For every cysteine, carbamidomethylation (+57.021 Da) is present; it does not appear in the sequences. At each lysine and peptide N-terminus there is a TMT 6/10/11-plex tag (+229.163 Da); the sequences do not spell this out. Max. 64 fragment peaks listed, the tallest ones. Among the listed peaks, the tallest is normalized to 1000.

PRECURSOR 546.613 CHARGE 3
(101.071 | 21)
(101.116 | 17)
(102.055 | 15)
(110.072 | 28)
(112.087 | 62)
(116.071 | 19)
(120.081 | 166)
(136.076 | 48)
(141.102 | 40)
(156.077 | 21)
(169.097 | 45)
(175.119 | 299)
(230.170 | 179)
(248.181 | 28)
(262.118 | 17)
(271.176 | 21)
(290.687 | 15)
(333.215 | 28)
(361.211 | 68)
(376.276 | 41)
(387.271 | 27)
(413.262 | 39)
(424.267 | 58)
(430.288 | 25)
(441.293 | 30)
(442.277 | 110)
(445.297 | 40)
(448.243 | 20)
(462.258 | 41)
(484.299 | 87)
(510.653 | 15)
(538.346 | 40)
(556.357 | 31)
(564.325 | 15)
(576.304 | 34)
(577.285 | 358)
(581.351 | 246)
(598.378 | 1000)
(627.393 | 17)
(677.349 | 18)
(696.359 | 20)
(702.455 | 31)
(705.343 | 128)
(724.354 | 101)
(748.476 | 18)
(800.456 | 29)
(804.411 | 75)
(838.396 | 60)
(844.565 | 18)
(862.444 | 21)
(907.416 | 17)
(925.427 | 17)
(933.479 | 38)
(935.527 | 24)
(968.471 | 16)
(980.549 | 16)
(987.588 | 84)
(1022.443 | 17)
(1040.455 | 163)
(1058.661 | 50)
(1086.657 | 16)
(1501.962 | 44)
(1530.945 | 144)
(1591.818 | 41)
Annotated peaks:
* 112.087 = imm. R-NH3
* 120.081 = imm. F
* 141.102 = PA-CO internal
* 169.097 = PA internal
* 175.119 = y1
* 230.170 = whole tag
* 262.118 = FN internal
* 333.215 = a1
* 361.211 = b1
* 413.262 = y3-NH3
* 424.267 = PAVR internal
* 430.288 = y3
* 462.258 = b2
* 484.299 = y4-NH3
* 577.285 = b3
* 581.351 = y5-NH3
* 598.378 = y5
* 696.359 = a4
* 724.354 = b4
* 838.396 = b5
* 907.416 = b6-H2O
* 925.427 = b6
* 1022.443 = b7-H2O
* 1040.455 = b7
Putative IDs:
- MTDFNSDPAVRR (confident)
Formula: C66[13C]4H113N20[15N]O22S | Monoisotopic mass: 1636.8194 Da | Intensity explained: 68% | Bonds covered: 9 of 11 | Protein match: GTPase Obg (obg, Q99TK9) | Species: Staphylococcus aureus

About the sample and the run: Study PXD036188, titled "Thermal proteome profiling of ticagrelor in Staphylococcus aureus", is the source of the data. Sample from Staphylococcus aureus. Two-dimensional thermal proteome profiling (temperature and ticagrelor concentration) was used to find proteins whose stability or abundance changes when Staphylococcus aureus lysate or live cells are exposed to the antiplatelet drug ticagrelor. This was part of a study of drug combinations in Gram-positive bacteria, where ticagrelor synergised with cationic antibiotics. The sample: tmt mix: ticagrelor doses and temperatures (2D thermal proteome profiling). Proteins were subjected to digestion with trypsin. Acquisition instrument: Q Exactive.